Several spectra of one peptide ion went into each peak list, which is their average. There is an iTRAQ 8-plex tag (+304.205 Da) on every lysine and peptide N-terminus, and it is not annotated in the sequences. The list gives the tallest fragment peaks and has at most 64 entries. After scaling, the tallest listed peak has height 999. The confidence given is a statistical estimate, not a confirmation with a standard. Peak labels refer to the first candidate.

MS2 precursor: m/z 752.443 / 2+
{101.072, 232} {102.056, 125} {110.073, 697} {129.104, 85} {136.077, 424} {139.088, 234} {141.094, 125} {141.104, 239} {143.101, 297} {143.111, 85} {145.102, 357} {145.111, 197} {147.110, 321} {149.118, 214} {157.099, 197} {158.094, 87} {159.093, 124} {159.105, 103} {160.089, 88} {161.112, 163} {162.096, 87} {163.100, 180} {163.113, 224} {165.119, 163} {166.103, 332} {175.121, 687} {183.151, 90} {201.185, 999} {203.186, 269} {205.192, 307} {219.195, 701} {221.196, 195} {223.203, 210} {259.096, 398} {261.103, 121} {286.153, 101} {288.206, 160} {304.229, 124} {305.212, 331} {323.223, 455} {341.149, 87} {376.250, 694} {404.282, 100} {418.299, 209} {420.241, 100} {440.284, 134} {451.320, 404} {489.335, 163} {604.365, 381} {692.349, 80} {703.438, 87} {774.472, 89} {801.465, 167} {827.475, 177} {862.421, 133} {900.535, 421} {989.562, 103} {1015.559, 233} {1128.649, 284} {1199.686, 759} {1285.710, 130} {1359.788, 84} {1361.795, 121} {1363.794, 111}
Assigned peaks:
imm Q	101.07
y1-NH3	158.09
y1	175.12
y2-NH3	286.15
whole tag	305.21
b1	376.25
b2	489.34
b3	604.37
b4	703.44
b5	774.47
y7	801.47
y8	900.54
b7	989.56
y9	1015.56
y10	1128.65
First choice: ALDVATNVLQR
Estimated confidence: confident
Mods: only the fixed ones | Elemental formula: C58[13C]7H114N19[15N]O20 | Monoisotopic mass: 1502.8723 Da | Intensity explained: 26% | Backbone bonds with an ion: 7 of 10 | Protein's organism: Escherichia coli | Residues the ladder does not order: T6-N7, V8-Q10

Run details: Species sampled: Escherichia coli. Fragmentation mode: HCD.